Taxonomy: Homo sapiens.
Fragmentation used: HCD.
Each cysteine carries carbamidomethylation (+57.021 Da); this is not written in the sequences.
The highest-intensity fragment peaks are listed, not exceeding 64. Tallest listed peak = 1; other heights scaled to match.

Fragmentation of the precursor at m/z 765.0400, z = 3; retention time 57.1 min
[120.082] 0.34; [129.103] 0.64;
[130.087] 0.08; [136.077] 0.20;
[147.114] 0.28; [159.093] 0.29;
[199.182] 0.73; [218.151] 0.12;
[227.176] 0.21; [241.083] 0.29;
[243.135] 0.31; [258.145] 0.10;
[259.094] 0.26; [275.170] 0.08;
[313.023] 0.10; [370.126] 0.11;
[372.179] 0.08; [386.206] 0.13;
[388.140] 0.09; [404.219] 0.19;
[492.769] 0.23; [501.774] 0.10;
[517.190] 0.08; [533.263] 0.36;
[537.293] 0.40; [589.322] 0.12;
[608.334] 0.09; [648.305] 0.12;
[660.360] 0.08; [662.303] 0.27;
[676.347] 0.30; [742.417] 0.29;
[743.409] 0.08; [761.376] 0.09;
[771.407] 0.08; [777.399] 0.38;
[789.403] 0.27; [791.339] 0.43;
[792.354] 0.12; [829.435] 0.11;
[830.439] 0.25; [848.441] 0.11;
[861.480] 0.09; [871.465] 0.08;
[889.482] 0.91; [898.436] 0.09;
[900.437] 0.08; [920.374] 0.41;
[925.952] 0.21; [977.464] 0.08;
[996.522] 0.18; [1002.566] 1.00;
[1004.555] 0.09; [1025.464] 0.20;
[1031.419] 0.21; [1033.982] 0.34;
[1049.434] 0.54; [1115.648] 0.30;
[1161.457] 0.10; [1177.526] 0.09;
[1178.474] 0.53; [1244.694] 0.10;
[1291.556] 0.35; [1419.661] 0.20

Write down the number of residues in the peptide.
20 amino acid residues.

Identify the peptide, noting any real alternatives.
KIIDTGGGFILEEEEEEEQK
Reliability: 0.99

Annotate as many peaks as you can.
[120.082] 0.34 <immonium F>; [129.103] 0.64 <y1-H2O>;
[130.087] 0.08 <y1-NH3>; [136.077] 0.20 <unknown>;
[147.114] 0.28 <y1>; [159.093] 0.29 <unknown>;
[199.182] 0.73 <internal II-CO>; [218.151] 0.12 <unknown>;
[227.176] 0.21 <internal II>; [241.083] 0.29 <internal EE-H2O>;
[243.135] 0.31 <internal LE>; [258.145] 0.10 <y2-NH3>;
[259.094] 0.26 <internal EE>; [275.170] 0.08 <y2>;
[313.023] 0.10 <unknown>; [370.126] 0.11 <internal EEE-H2O>;
[372.179] 0.08 <internal LEE>; [386.206] 0.13 <y3-H2O>;
[388.140] 0.09 <internal EEE>; [404.219] 0.19 <y3>;
[492.769] 0.23 <unknown>; [501.774] 0.10 <unknown>;
[517.190] 0.08 <unknown>; [533.263] 0.36 <y4>;
[537.293] 0.40 <unknown>; [589.322] 0.12 <unknown>;
[608.334] 0.09 <unknown>; [648.305] 0.12 <unknown>;
[660.360] 0.08 <unknown>; [662.303] 0.27 <y5>;
[676.347] 0.30 <unknown>; [742.417] 0.29 <b8>;
[743.409] 0.08 <unknown>; [761.376] 0.09 <unknown>;
[771.407] 0.08 <unknown>; [777.399] 0.38 <unknown>;
[789.403] 0.27 <unknown>; [791.339] 0.43 <y6>;
[792.354] 0.12 <unknown>; [829.435] 0.11 <unknown>;
[830.439] 0.25 <unknown>; [848.441] 0.11 <unknown>;
[861.480] 0.09 <unknown>; [871.465] 0.08 <b9-H2O>;
[889.482] 0.91 <b9>; [898.436] 0.09 <unknown>;
[900.437] 0.08 <unknown>; [920.374] 0.41 <y7>;
[925.952] 0.21 <unknown>; [977.464] 0.08 <unknown>;
[996.522] 0.18 <unknown>; [1002.566] 1.00 <b10>;
[1004.555] 0.09 <unknown>; [1025.464] 0.20 <unknown>;
[1031.419] 0.21 <y8-H2O>; [1033.982] 0.34 <unknown>;
[1049.434] 0.54 <y8>; [1115.648] 0.30 <b11>;
[1161.457] 0.10 <y9-NH3>; [1177.526] 0.09 <unknown>;
[1178.474] 0.53 <y9>; [1244.694] 0.10 <b12>;
[1291.556] 0.35 <y10>; [1419.661] 0.20 <unknown>